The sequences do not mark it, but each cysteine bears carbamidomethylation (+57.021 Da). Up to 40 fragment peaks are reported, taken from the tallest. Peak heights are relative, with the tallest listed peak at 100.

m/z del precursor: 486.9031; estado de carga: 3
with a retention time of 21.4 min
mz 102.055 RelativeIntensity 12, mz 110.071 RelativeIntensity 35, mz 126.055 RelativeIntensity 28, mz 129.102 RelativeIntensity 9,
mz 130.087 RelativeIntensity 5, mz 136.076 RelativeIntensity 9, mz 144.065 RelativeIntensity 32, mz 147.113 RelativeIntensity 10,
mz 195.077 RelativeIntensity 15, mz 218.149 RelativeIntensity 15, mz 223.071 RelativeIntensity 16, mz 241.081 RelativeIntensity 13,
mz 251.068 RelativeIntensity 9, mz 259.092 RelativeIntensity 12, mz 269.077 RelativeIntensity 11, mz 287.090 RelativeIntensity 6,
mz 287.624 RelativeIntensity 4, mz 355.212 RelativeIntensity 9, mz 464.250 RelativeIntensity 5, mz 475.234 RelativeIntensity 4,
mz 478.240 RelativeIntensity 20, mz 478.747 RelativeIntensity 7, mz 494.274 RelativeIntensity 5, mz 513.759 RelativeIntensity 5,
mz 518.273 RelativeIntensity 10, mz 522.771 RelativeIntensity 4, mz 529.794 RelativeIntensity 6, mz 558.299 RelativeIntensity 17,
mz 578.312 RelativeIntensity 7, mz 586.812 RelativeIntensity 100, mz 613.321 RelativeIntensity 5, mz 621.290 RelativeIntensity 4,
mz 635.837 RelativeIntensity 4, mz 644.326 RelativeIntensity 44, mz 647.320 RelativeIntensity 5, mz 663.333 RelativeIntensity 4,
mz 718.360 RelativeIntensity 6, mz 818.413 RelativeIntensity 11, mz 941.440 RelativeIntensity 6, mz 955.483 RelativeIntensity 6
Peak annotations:
  147.113 y1 +K
  218.149 y2 +A
  355.212 y3 +H
  518.273 y4 +Y
  647.320 y5 +E
  718.360 y6 +A
  494.274 y8++ +RL
  529.794 y9++ +A
  558.299 y10++ +G
  586.812 y11++ +G
  941.440 b9
  621.290 b11++ +YH
  129.102 y1-H2O
  130.087 y1-NH3
  102.055 immonium E
  110.071 immonium H
  136.076 immonium Y
Peptide candidates:
1. [+43.0058]-ENGGARLAEYHAK - 0.90
Modifications: carbamylation on the N-terminus
Molecular formula: C61H95N21O21
Theoretical neutral mass: 1457.7011 Da
Precursor mass error: -9.4 ppm
Protein: Apolipoprotein A-I (APOA1, P02647)
Residues: 207-219
Order not fixed by the main ion series: E1-N2, R6-L7

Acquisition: Material from Homo sapiens was analysed. Digestion enzyme: trypsin. These are HCD spectra.